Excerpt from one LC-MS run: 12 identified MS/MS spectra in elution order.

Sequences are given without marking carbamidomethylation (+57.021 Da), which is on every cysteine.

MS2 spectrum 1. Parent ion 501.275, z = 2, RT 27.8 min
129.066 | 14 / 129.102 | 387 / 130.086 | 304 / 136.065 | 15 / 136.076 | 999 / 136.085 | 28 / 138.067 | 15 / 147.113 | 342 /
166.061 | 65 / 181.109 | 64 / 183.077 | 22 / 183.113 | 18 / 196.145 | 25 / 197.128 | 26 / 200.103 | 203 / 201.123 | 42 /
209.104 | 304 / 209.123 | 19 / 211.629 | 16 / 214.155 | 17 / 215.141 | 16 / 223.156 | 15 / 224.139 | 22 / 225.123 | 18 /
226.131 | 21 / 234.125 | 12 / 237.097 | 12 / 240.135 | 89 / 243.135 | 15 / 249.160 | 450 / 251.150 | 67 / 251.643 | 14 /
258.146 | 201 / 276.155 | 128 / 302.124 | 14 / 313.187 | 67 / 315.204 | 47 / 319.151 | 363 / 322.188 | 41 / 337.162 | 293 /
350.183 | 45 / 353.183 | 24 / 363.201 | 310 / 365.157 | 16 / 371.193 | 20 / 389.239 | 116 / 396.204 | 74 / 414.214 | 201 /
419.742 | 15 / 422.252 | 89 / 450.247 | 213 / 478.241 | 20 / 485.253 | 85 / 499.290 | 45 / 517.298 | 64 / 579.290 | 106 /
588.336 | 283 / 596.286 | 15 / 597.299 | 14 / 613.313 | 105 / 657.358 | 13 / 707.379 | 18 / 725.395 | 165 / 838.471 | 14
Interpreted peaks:
- 147.113: y1
- 276.155: y2
- 389.239: y3
- 517.298: y4
- 588.336: y5
- 725.395: y6
- 363.201: y6²⁺
- 838.471: y7
- 419.742: y7²⁺
- 414.214: b3
- 485.253: b4
- 613.313: b5
- 129.102: y1-H2O
- 130.086: y1-NH3
- 258.146: y2-H2O
- 499.290: y4-H2O
- 707.379: y6-H2O
- 396.204: b3-H2O
- 234.125: b4-H2O²⁺
- 596.286: b5-NH3
- 249.160: a2
- 181.109: internal HA-CO
- 200.103: internal AQ
- 209.104: internal HA
- 215.141: internal IE-CO
- 223.156: internal IH-CO
- 225.123: internal IE-H2O
- 243.135: internal IE
- 251.150: internal IH
- 313.187: internal AQI
- 322.188: internal IHA
- 337.162: internal HAQ
- 353.183: internal QIE-H2O
- 371.193: internal QIE
- 450.247: internal IHAQ
- 136.076: Imm-Y
Proposed peptides:
  YIHAQIEK, probability 99%
Modified residues: none
Formula: C46H72N12O13
Intensity explained: 82%
Observed mass: 1000.535 Da

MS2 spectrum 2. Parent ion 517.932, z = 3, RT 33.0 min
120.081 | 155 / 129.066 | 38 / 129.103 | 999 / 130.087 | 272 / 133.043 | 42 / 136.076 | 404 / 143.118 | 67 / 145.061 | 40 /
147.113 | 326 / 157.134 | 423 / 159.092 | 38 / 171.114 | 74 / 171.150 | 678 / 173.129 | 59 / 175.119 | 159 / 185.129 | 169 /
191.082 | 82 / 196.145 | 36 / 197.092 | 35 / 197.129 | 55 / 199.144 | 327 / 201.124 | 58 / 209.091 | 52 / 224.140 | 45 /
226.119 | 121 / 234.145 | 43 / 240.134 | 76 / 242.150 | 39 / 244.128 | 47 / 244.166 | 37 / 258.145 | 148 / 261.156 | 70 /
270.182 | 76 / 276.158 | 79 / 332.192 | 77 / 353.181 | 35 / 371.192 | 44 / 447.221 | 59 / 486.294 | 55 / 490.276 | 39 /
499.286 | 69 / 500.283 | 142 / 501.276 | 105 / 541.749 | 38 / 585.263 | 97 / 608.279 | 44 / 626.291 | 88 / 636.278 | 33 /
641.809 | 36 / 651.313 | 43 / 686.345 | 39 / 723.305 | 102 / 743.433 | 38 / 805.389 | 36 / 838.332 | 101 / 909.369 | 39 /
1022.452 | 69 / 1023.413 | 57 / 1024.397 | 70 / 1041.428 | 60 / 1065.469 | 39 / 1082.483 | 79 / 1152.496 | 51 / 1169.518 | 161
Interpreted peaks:
- 147.113: y1
- 261.156: y2
- 332.192: y3
- 447.221: y4
- 805.389: y7
- 1082.483: y10
- 541.749: y10²⁺
- 1169.518: y11
- 585.263: y11²⁺
- 641.809: y12²⁺
- 199.144: b2
- 270.182: b3
- 129.103: y1-H2O
- 130.087: y1-NH3
- 244.128: y2-NH3
- 1065.469: y10-NH3
- 1152.496: y11-NH3
- 171.150: a2
- 240.134: internal LSG-H2O
- 258.145: internal LSG
- 136.076: Imm-Y
Proposed peptides:
  VVALSGGYSRDDANK, probability 99%
Modified residues: none
Formula: C65H106N20O24
Intensity explained: 56%
Observed mass: 1550.774 Da

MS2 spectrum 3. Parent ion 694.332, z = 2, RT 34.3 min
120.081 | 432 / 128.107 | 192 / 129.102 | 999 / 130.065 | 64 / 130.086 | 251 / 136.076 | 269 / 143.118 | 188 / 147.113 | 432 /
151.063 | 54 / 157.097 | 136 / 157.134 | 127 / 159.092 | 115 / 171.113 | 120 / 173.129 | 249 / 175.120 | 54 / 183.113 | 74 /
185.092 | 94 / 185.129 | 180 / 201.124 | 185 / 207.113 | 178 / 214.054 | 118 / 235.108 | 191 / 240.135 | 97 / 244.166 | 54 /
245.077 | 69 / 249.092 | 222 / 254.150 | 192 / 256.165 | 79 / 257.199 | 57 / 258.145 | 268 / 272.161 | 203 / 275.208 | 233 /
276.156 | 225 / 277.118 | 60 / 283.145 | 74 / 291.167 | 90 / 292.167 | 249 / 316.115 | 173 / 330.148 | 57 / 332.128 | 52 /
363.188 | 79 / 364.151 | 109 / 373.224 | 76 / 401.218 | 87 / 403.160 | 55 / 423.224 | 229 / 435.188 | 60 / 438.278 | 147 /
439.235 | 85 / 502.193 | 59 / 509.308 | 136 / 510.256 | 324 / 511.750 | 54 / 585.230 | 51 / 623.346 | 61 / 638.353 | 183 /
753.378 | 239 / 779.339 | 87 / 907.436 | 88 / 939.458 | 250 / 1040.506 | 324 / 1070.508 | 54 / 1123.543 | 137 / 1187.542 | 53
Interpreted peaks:
- 147.113: y1
- 275.208: y2
- 509.308: y4
- 638.353: y5
- 753.378: y6
- 939.458: y7
- 1040.506: y8
- 1187.542: y9
- 201.124: b2
- 129.102: y1-H2O
- 130.086: y1-NH3
- 257.199: y2-H2O
- 511.750: y8-H2O²⁺
- 1123.543: y9-CH4SO
- 183.113: b2-H2O
- 330.148: b3-H2O
- 173.129: a2
- 316.115: internal DEA
- 364.151: internal EAY
- 403.160: internal TWD
- 502.193: internal WDEA
- 136.076: Imm-Y
- 159.092: Imm-W
Proposed peptides:
  VTM(+15.99)TWDEAYKK, probability 99%
Modified residues: oxidation on M3
Formula: C62H94N14O20S
Intensity explained: 46%
Observed mass: 1386.649 Da

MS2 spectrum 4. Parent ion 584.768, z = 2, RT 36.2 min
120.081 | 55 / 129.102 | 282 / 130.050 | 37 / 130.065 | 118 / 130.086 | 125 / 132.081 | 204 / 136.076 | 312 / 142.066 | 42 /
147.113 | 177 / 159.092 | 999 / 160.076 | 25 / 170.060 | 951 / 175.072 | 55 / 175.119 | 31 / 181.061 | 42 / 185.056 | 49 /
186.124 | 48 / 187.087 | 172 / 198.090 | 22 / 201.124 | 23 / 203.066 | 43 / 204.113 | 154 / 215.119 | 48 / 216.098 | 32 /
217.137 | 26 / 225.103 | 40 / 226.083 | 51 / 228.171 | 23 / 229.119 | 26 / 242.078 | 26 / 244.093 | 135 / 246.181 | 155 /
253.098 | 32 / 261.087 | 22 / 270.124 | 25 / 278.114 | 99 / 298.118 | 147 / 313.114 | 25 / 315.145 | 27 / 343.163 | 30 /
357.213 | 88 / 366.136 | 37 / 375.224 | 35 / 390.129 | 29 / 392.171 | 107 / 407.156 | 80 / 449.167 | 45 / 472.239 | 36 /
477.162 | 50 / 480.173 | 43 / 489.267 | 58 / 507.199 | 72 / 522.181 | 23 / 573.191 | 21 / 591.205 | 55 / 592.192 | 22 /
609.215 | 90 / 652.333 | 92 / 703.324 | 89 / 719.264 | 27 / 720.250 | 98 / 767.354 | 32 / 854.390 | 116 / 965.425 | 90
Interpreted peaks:
- 147.113: y1
- 246.181: y2
- 375.224: y3
- 489.267: y4
- 652.333: y5
- 767.354: y6
- 854.390: y7
- 315.145: b2
- 129.102: y1-H2O
- 130.086: y1-NH3
- 228.171: y2-H2O
- 357.213: y3-H2O
- 472.239: y4-NH3
- 965.425: y8-NH3
- 298.118: b2-NH3
- 343.163: internal NEV
- 407.156: internal YNE
- 480.173: internal SDYN
- 522.181: internal DYNE
- 136.076: Imm-Y
- 159.092: Imm-W
Proposed peptides:
  WQSDYNEVK, probability 99%
Modified residues: none
Formula: C52H73N13O18
Intensity explained: 47%
Observed mass: 1167.521 Da

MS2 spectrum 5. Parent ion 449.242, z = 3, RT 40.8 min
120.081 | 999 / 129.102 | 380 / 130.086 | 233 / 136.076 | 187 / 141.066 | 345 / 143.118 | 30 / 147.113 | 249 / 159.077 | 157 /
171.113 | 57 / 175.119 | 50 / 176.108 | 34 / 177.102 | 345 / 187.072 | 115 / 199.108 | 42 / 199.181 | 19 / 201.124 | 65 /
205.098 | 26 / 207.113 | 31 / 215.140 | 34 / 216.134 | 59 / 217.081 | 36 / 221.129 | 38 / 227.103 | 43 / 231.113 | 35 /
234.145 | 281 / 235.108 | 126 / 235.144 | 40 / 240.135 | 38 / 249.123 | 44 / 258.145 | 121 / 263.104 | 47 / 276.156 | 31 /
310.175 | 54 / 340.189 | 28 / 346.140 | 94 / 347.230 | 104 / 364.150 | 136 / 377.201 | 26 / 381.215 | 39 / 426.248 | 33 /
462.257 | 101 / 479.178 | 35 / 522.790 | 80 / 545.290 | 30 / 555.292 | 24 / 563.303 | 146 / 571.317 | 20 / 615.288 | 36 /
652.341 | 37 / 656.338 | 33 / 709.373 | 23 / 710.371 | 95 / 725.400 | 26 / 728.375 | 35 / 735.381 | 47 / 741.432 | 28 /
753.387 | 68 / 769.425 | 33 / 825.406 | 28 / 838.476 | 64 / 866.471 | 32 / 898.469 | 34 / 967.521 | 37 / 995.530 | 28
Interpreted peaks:
- 147.113: y1
- 276.156: y2
- 310.175: y5²⁺
- 522.790: y9²⁺
- 571.317: y10²⁺
- 381.215: y10³⁺
- 205.098: b2
- 129.102: y1-H2O
- 130.086: y1-NH3
- 258.145: y2-H2O
- 709.373: b7-H2O
- 710.371: b7-NH3
- 177.102: a2
- 426.248: internal PTAR
- 652.341: internal PTARPE
- 120.081: Imm-F
Proposed peptides:
  GFPTARPETLEK, probability 90%
Modified residues: none
Formula: C60H96N16O19
Intensity explained: 46%
Observed mass: 1344.704 Da

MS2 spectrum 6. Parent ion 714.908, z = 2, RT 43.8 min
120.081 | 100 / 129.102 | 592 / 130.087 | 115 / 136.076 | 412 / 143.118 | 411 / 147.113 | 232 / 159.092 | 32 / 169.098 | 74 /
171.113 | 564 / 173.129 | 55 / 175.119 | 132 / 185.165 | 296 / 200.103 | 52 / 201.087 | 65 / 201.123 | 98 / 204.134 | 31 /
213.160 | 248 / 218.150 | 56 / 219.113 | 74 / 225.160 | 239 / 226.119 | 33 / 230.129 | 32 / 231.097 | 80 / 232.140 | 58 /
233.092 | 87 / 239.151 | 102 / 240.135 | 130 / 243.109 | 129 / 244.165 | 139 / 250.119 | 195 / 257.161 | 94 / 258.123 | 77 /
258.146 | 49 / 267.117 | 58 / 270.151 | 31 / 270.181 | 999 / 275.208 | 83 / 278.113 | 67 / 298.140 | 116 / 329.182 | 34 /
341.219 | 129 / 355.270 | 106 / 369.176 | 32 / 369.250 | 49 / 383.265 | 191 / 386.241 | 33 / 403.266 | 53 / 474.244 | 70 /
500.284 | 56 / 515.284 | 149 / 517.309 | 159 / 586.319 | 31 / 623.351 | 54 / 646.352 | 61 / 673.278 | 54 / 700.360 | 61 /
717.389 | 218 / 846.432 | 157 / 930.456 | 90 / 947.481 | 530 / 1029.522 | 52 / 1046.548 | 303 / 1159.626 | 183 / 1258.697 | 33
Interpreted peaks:
- 147.113: y1
- 275.208: y2
- 403.266: y3
- 517.309: y4
- 646.352: y5
- 717.389: y6
- 846.432: y7
- 947.481: y8
- 474.244: y8²⁺
- 1046.548: y9
- 1159.626: y10
- 1258.697: y11
- 171.113: b2
- 270.181: b3
- 383.265: b4
- 129.102: y1-H2O
- 130.087: y1-NH3
- 386.241: y3-NH3
- 500.284: y4-NH3
- 700.360: y6-NH3
- 930.456: y8-NH3
- 1029.522: y9-NH3
- 143.118: a2
- 355.270: a4
- 173.129: internal VT-CO
- 185.165: internal IV-CO
- 201.087: internal EA
- 201.123: internal VT
- 213.160: internal IV
- 231.097: internal TE
- 243.109: internal NQ
- 257.161: internal QK
Proposed peptides:
  GIVLVTEAENQKK, probability 99%
Modified residues: none
Formula: C62H109N17O21
Intensity explained: 69%
Observed mass: 1427.801 Da

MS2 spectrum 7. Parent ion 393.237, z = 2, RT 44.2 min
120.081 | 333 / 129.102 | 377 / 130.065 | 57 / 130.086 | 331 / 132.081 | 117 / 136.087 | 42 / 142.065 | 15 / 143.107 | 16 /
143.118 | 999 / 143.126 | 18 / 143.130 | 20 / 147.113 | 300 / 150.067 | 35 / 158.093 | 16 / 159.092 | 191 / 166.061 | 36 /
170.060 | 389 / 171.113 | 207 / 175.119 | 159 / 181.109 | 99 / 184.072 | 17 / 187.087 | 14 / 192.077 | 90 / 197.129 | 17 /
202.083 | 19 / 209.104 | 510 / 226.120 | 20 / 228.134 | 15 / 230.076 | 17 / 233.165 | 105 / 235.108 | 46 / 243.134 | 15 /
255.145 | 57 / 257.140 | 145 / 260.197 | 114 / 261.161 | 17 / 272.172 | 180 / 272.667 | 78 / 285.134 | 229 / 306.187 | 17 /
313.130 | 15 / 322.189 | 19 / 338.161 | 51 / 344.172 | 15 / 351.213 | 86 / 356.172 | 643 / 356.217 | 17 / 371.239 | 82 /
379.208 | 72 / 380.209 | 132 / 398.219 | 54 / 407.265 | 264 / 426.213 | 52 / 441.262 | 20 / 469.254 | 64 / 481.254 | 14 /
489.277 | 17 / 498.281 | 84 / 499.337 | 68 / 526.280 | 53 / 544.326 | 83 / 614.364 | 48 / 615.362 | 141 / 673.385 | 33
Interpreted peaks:
- 147.113: y1
- 260.197: y2
- 407.265: y3
- 544.326: y4
- 272.667: y4²⁺
- 615.362: y5
- 171.113: b2
- 379.208: b4
- 526.280: b5
- 129.102: y1-H2O
- 130.086: y1-NH3
- 356.217: y6-NH3²⁺
- 143.118: a2
- 351.213: a4
- 498.281: a5
- 322.189: internal LAH
- 356.172: internal AHF
- 398.219: internal HFL
- 469.254: internal LAHF
- 120.081: Imm-F
Proposed peptides:
  GLAHFLK, probability 98%
Modified residues: none
Formula: C38H60N10O8
Intensity explained: 57%
Observed mass: 784.459 Da

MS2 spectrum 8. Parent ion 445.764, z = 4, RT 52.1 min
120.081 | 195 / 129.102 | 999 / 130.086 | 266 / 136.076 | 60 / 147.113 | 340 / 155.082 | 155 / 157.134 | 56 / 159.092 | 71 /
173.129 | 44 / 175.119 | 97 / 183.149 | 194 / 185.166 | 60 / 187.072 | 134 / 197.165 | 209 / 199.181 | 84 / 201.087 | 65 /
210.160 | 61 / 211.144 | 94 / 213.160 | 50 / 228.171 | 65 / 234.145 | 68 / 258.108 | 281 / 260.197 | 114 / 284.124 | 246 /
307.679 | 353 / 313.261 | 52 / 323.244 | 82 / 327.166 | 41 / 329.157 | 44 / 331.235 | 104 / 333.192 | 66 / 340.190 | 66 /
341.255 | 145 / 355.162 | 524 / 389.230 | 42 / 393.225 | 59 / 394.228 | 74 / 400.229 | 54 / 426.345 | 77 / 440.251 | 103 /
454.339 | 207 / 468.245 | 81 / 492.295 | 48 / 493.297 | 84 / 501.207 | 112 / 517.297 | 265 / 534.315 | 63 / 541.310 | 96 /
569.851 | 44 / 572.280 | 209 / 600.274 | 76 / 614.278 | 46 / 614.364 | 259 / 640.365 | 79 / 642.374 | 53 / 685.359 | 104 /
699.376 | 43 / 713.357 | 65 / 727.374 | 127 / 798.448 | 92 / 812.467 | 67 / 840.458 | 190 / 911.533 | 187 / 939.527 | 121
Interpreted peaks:
- 147.113: y1
- 260.197: y2
- 331.235: y3
- 517.297: y5
- 307.679: y6²⁺
- 228.171: b2
- 341.255: b3
- 454.339: b4
- 534.315: b10²⁺
- 129.102: y1-H2O
- 130.086: y1-NH3
- 210.160: b2-H2O
- 211.144: b2-NH3
- 323.244: b3-H2O
- 313.261: a3
- 426.345: a4
- 258.108: internal GEA
- 284.124: internal PGE
- 329.157: internal GDR
- 355.162: internal PGEA
- 468.245: internal PGEAI
Proposed peptides:
  KVIIIGDRDGVPGEAIK, probability 99%
Modified residues: none
Formula: C79H138N22O24
Intensity explained: 52%
Observed mass: 1779.027 Da

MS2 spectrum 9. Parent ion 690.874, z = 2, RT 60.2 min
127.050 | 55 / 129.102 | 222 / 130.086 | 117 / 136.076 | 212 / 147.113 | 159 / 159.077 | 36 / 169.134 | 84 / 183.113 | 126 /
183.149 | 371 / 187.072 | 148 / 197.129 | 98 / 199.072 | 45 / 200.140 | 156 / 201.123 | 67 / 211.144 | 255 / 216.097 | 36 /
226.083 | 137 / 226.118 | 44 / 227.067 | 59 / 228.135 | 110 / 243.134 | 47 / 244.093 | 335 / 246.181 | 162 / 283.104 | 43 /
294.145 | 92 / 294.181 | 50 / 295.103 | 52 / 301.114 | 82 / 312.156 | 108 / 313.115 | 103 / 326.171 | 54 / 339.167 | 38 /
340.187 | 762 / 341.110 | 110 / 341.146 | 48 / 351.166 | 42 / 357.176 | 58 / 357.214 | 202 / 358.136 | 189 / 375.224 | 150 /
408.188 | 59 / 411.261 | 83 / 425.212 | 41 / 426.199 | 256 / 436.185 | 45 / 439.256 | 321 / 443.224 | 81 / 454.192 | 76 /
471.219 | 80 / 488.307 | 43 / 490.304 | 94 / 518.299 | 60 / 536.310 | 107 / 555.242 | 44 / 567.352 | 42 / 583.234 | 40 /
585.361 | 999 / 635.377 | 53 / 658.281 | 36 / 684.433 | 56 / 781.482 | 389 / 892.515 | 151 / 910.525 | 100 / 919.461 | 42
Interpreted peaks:
- 147.113: y1
- 246.181: y2
- 375.224: y3
- 488.307: y4
- 585.361: y5
- 684.433: y6
- 781.482: y7
- 910.525: y8
- 244.093: b3
- 358.136: b4
- 471.219: b5
- 129.102: y1-H2O
- 130.086: y1-NH3
- 357.214: y3-H2O
- 567.352: y5-H2O
- 892.515: y8-H2O
- 226.083: b3-H2O
- 341.110: b4-NH3
- 454.192: b5-NH3
- 583.234: b6-NH3
- 216.097: a3
- 443.224: a5
- 159.077: internal GE-CO
- 169.134: internal PV-CO
- 183.149: internal PI-CO
- 187.072: internal GE
- 197.129: internal PV
- 200.140: internal NI-CO
- 211.144: internal PI
- 228.135: internal NI
- 243.134: internal IE
- 283.104: internal GEN-H2O
- 294.181: internal PVP
- 301.114: internal GEN
- 326.171: internal EPV
- 339.167: internal ENI-H2O
- 340.187: internal IEP
- 357.176: internal ENI
- 439.256: internal IEPV
- 536.310: internal PVPIE
- 635.377: internal PVPIEV
Proposed peptides:
  GGENIEPVPIEVK, probability 99%
Modified residues: none
Formula: C61H101N15O21
Intensity explained: 79%
Observed mass: 1379.733 Da

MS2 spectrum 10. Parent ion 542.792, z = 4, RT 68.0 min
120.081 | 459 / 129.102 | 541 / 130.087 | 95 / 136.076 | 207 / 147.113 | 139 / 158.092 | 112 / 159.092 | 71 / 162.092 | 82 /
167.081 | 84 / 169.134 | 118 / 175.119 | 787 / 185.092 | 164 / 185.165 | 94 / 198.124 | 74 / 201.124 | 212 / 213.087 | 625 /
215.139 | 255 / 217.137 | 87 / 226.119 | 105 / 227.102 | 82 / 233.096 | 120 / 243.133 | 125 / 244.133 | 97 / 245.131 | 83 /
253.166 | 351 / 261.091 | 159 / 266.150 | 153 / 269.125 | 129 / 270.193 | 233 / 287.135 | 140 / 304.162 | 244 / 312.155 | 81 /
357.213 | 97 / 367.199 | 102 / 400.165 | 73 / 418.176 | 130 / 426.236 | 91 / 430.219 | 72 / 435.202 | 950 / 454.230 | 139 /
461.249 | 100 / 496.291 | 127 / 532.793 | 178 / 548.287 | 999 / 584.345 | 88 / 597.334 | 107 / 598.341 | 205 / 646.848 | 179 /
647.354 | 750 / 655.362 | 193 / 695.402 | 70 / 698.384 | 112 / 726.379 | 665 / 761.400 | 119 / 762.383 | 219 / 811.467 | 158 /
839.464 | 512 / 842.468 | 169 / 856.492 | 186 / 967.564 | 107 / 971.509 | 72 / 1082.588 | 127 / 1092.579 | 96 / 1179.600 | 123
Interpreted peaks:
- 175.119: y1
- 304.162: y2
- 435.202: y3
- 548.287: y4
- 647.354: y5
- 762.383: y6
- 430.219: y7²⁺
- 270.193: b2
- 496.291: b4
- 597.334: b5
- 726.379: b6
- 839.464: b7
- 967.564: b8
- 1082.588: b9
- 598.341: b10²⁺
- 655.362: b11²⁺
- 761.400: b13²⁺
- 158.092: y1-NH3
- 287.135: y2-NH3
- 418.176: y3-NH3
- 253.166: b2-NH3
- 532.793: b9-H2O²⁺
- 646.848: b11-NH3²⁺
- 698.384: a6
- 811.467: a7
- 185.092: internal PD-CO
- 213.087: internal PD
- 215.139: internal EI-CO
- 217.137: internal LM-CO
- 227.102: internal PE
- 233.096: internal ME-CO
- 243.133: internal EI
- 245.131: internal LM
- 261.091: internal ME
- 312.155: internal PDV
- 357.213: internal IKD
Proposed peptides:
  LRPETEIKDLNPDVLMER, probability 99%
Modified residues: none
Formula: C93H158N26O31S
Intensity explained: 71%
Observed mass: 2167.139 Da

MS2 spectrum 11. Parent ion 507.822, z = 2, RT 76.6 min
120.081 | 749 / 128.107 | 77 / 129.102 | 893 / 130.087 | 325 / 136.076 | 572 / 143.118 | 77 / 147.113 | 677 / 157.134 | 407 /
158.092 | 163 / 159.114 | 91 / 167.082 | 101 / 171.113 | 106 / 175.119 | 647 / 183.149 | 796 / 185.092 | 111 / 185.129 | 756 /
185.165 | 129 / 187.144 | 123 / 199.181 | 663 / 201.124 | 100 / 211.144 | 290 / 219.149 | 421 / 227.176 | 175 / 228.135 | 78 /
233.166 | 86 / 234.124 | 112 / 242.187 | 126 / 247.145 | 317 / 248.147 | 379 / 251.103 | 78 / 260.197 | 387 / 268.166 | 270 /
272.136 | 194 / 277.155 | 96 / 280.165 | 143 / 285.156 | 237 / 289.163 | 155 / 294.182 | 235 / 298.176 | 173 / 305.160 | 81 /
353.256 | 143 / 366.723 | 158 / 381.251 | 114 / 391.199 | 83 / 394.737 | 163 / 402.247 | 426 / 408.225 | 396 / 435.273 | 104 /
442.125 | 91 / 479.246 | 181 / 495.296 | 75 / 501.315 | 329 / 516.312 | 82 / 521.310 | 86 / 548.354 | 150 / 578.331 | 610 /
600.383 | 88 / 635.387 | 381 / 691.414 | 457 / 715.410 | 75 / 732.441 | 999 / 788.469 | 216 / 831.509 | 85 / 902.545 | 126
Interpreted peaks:
- 147.113: y1
- 294.182: y2
- 408.225: y3
- 521.310: y4
- 578.331: y5
- 691.414: y6
- 788.469: y7
- 394.737: y7²⁺
- 227.176: b2
- 129.102: y1-H2O
- 130.087: y1-NH3
- 277.155: y2-NH3
- 391.199: y3-NH3
- 199.181: a2
- 268.166: internal PLG
- 285.156: internal GIN
- 495.296: internal PLGIN
- 120.081: Imm-F
Proposed peptides:
  LLPLGINFK, probability 99%
Modified residues: none
Formula: C50H83N11O11
Intensity explained: 37%
Observed mass: 1013.629 Da
Probably mixed in: IAVPSIIFR (2+), giving y1 175.119, b2 185.129, b4 381.251, y3 435.273, y4 548.354, y5 635.387, y6 732.441, y7 831.509, y8 902.545

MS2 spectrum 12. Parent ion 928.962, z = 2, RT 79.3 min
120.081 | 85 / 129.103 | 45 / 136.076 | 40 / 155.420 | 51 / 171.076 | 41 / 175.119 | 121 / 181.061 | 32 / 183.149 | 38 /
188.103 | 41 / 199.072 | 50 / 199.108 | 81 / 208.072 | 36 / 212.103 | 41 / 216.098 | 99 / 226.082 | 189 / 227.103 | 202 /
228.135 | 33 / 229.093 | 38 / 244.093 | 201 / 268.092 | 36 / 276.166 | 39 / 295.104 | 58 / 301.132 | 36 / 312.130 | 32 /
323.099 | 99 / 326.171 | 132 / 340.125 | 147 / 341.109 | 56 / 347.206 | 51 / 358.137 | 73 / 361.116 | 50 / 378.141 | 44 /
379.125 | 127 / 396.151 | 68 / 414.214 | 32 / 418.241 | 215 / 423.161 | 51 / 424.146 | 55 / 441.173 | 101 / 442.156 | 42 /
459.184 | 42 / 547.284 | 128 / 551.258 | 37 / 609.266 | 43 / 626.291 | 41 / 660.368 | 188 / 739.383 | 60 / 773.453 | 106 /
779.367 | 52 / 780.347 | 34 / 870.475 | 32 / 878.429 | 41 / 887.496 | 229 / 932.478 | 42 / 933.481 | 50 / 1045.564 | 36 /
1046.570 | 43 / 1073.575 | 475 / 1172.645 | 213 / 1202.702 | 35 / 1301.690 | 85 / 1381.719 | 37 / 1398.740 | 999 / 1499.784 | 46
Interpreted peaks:
- 175.119: y1
- 276.166: y2
- 347.206: y3
- 418.241: y4
- 547.284: y5
- 660.368: y6
- 773.453: y7
- 887.496: y8
- 1073.575: y9
- 1172.645: y10
- 1301.690: y11
- 1398.740: y12
- 1499.784: y13
- 244.093: b2
- 358.137: b3
- 459.184: b4
- 870.475: y8-NH3
- 1381.719: y12-NH3
- 226.082: b2-H2O
- 340.125: b3-H2O
- 341.109: b3-NH3
- 441.173: b4-H2O
- 442.156: b4-NH3
- 216.098: a2
- 199.108: internal TP
- 227.103: internal PE
- 228.135: internal NI
- 229.093: internal NN
- 301.132: internal WN
- 326.171: internal PEV
- 414.214: internal WNI
- 626.291: internal PEVWN
- 739.383: internal PEVWNI
Proposed peptides:
  ENNTPEVWNIIEAATR, probability 99%
Modified residues: none
Formula: C80H125N23O28
Intensity explained: 75%
Observed mass: 1855.909 Da

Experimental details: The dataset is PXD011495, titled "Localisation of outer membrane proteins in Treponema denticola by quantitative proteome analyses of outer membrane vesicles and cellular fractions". Species sampled: Treponema denticola ATCC 35405. Conditions of this sample: strain: ATCC 35405. The proteins had been digested by trypsin. MS/MS on Q Exactive, fragmentation by HCD.